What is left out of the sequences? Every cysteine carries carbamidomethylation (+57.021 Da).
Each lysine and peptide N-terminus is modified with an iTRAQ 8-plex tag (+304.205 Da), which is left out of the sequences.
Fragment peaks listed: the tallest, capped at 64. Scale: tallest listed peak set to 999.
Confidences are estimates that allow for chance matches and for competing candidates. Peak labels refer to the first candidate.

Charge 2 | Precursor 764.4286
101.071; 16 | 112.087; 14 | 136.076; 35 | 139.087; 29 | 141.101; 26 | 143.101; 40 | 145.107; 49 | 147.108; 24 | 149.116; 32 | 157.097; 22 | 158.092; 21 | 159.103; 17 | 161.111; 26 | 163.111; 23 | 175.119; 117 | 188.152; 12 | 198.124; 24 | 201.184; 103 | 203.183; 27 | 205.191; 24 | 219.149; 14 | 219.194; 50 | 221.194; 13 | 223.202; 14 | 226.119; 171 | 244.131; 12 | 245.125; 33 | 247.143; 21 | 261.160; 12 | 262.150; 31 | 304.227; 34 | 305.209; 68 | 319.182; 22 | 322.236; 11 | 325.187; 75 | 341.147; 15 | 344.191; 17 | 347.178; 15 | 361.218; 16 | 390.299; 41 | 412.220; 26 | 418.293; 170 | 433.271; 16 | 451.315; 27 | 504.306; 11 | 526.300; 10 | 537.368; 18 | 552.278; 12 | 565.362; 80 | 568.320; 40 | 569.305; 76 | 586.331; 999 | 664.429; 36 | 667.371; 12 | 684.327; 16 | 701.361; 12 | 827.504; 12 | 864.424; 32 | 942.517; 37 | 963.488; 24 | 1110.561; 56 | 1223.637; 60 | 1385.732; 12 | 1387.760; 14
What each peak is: y_1 +R = 175.12; y_2 +S = 262.15; y_3 +V = 361.22; y_5 +PQ = 586.33; y_6 +D = 701.36; y_7 +Y = 864.42; y_8 +V = 963.49; y_9 +F = 1110.56; b_1 +I = 418.29; b_2 +F = 565.36; b_3 +V = 664.43; b_4 +Y = 827.50; b_5 +D = 942.52; y_1-17 = 158.09; y_2-17 = 245.13; y_3-17 = 344.19; y_5-18 = 568.32; y_5-17 = 569.31; y_6-17 = 684.33; a_1 = 390.30; a_2 = 537.37; internal-PQ-28 = 198.12; internal-FV-28 = 219.15; internal-PQ = 226.12; internal-FV = 247.14; internal-PQV = 325.19; internal-DPQ = 341.15; internal-PQVS = 412.22; imm. Q = 101.07; imm. R-17 = 112.09; imm. Y = 136.08
Putative peptide: IFVYDPQVSR 99%
Molecular formula: C64[13C]7H110N17[15N]O19; Intensity explained: 72%; Bonds covered: 8 of 9; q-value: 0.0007; Organism: Phaeodactylum tricornutum

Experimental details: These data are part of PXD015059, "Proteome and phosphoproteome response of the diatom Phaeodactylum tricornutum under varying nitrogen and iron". This one is from Phaeodactylum tricornutum. Sample conditions: material: cells. The peptides come from proteins digested with trypsin. Data were collected on LTQ Orbitrap Velos.